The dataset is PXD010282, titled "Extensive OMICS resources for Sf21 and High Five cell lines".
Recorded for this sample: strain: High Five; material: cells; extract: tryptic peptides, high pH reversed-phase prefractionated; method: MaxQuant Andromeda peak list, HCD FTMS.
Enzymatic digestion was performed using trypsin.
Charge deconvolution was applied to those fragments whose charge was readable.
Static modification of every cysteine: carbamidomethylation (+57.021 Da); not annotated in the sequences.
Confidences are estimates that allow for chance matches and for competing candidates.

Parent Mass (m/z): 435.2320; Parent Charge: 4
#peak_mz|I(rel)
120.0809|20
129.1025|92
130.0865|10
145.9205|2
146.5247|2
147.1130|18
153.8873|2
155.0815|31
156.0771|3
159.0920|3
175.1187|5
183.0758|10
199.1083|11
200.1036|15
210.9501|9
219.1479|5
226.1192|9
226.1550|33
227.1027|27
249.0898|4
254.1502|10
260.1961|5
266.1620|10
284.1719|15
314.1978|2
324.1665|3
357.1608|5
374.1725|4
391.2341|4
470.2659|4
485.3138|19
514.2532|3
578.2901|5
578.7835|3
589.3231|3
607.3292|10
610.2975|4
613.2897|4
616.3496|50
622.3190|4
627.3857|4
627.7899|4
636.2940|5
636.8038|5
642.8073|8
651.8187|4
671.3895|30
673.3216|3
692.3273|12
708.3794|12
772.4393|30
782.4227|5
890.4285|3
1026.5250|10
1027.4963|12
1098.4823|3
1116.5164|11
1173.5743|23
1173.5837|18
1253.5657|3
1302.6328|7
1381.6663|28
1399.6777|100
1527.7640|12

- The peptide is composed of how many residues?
  Residue count: 15.

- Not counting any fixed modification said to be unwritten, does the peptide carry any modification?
  Negative.

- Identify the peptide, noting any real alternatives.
  LPKPEFGNFTHSVHK
Confidence in the match: 99%

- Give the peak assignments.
  120.0809 = imm. F, 129.1025 = y1-H2O, 130.0865 = y1-NH3, 147.1130 = y1, 266.1620 = y2-H2O, 284.1719 = y2, 324.1665 = internal-HSV, 374.1725 = internal-PEF, 470.2659 = y4, 578.2901 = y10-H2O++, 578.7835 = y10-NH3++, 589.3231 = y5-H2O, 607.3292 = y5, 642.8073 = y11-H2O++, 651.8187 = y11++, 708.3794 = y6, 1026.5250 = y9, 1173.5837 = y10, 1302.6328 = y11, 1381.6663 = y12-H2O, 1399.6777 = y12, 1527.7640 = y13

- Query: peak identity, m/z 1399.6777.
  Assignment for m/z 1399.6777: y12, i.e. the last 12 residues (PEFGNFTHSVHK), charge 1+.

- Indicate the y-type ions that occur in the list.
  y1, y2, y4, y5, y6, y9, y10, y11, y12 and y13.

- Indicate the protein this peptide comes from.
  Myosin heavy chain 95F isoform X1 (LOC113500466, A0A7E5W9C5, Trichoplusia ni), residues 536 to 550.